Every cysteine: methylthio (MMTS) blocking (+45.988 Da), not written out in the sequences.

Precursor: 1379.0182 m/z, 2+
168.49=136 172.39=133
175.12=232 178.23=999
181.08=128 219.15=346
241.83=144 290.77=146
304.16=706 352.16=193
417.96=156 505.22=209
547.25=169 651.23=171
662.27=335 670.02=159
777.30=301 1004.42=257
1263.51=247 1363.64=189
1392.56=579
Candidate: FVEEEDDDEEEEEENLDDQDER
Probability: 90%
Modifications: none; Elemental formula: C109H157N27O57; Calculated mass: 2756.0217 Da; Share of listed intensity explained: 43%; Bonds covered: 7 of 21; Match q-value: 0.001; Protein: Transcription elongation factor SPT6 (Supt6h, Q62383); Protein positions: 30-51; Species: Mus musculus; Neutral mass: 2756.022 Da; Order not fixed by the main ion series: F1-E4, E5-E14, N15-L16, Q19-D20
Identified fragments:
- 175.12: y(1)
- 219.15: a(2)
- 304.16: y(2)
- 505.22: b(4)
- 547.25: y(4)
- 662.27: y(5)
- 777.30: y(6)
- 1004.42: y(8)

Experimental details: Sampled organism(s): Mus musculus. Experimental condition: strain: TSGFP trophoblast stem cell line; material: trophoblast stem cells; genotype: Tbl1x-3xFlag overexpression; treatment: PD0325901; dose: 3 µM; extract: anti-FLAG co-immunoprecipitation of nuclear extract, on-bead digest; method: Orbitrap Fusion Lumos. The peptides result from digestion with trypsin. Fragmentation method: HCD.